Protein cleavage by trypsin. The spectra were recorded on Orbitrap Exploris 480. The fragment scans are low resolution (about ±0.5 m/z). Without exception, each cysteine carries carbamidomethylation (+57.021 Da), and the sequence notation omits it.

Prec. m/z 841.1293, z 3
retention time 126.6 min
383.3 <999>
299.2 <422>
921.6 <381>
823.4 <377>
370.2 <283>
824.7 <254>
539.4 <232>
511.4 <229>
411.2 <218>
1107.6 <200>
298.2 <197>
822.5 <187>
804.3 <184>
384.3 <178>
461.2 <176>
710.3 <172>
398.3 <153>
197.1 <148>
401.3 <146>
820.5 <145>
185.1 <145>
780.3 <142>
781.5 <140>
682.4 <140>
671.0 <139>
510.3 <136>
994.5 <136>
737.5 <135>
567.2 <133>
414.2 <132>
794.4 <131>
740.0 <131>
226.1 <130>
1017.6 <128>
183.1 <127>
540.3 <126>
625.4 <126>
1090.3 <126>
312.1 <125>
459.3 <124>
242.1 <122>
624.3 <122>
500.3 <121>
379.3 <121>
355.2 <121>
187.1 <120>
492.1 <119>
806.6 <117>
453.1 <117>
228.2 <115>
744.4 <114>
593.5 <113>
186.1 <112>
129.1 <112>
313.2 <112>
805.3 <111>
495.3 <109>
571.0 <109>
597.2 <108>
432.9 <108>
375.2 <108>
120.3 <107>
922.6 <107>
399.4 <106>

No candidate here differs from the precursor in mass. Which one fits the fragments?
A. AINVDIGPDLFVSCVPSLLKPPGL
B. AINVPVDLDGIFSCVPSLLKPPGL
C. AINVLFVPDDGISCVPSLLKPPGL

AINVPVDLDGIFSCVPSLLKPPGL, listed as B. Ion types: b and y; matched: 11 for A, 14 for B and 10 for C.

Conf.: 99%
Fragment annotation: [(185.1, "b2"), (299.2, "b3"), (383.3, "y4"), (384.3, "y4 M+1"), (398.3, "b4"), (495.3, "b5"), (511.4, "y5"), (624.3, "y6"), (737.5, "y7"), (806.6, "y8-H2O"), (822.5, "b8"), (921.6, "y9"), (922.6, "y9 M+1"), (994.5, "b10"), (1107.6, "b11")]